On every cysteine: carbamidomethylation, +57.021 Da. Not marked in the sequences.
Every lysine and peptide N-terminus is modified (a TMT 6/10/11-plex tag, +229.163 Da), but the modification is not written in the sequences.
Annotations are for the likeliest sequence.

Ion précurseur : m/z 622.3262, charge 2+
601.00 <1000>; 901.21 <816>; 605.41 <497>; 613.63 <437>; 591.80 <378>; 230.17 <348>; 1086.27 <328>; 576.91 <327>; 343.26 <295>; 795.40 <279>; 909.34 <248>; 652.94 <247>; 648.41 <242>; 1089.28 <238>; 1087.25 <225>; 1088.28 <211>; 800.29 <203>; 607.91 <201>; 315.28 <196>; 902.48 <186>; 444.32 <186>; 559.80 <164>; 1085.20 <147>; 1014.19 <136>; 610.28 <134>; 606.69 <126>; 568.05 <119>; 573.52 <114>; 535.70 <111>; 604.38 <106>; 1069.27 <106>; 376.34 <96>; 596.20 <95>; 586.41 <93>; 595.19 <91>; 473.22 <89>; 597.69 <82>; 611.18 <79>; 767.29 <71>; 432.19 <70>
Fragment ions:
315.28,a1
343.26,b1
432.19,y3-NH3
444.32,b2
596.20,y4
613.63,prec-H2O^2+
648.41,b4
767.29,a5
795.40,b5
800.29,y6
901.21,y7
909.34,b6
Sequence: ITFGFNCR
Assignment confidence: 0.99
Runners-up: nothing close
Modified residues: only the fixed ones; Theoretical neutral mass: 1242.6382 Da; Intensity explained: 34%; Protein match: MORC family CW-type zinc finger protein 3 (MORC3, Q14149); Protein positions: 301-308; Protein's organism: Homo sapiens; Residues whose order the peaks leave open: F3-G4, C7-R8

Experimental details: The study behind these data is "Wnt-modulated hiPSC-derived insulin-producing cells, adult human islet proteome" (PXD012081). Sample: Homo sapiens. Sample details: run type: fraction series; material: hiPSC-derived pancreatic endocrine cells and adult pancreatic islets (mixed in TMT pool); extract: basic pH reversed-phase peptide fraction. Enzymatic digestion was performed using trypsin. Fragmentation was carried out by CID, with Orbitrap Fusion as the instrument. Low-resolution MS/MS; allow 0.5 m/z on fragment masses.